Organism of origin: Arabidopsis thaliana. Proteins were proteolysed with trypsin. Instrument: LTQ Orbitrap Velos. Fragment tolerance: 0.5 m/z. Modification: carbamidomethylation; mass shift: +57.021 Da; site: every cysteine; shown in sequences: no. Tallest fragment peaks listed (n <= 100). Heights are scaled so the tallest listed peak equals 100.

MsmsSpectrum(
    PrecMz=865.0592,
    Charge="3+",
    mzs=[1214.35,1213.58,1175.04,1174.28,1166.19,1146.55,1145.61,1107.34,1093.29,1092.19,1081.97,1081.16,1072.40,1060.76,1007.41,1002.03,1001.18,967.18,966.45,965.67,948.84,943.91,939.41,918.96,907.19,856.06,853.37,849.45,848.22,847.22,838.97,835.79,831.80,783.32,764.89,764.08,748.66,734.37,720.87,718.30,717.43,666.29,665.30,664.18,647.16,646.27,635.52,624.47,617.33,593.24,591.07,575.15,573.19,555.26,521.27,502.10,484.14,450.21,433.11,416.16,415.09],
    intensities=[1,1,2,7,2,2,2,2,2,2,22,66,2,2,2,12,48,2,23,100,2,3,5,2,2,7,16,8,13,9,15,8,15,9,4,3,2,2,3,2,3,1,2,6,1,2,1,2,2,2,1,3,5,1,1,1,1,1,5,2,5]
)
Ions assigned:
ion	m/z
y20^2	965.67
y21^2 +A	1001.18
y24^2 +GEC	1174.28
y24^3	783.32
b5	593.24
b6 +A	664.18
b5-H2O	575.15
a8	847.22
y22^2 or b21^2	1081.16
b6 isotope	665.30
Proposed peptide: (fo)-MSGECAPNVSVSVSTSHTTISGGGSR
Assignment confidence: 0.20
Lower-ranked matches: MS(fo)GECAPNVSVSVSTSHTTISGGGSR 0.20; other 0.60
The fragments leave the site open.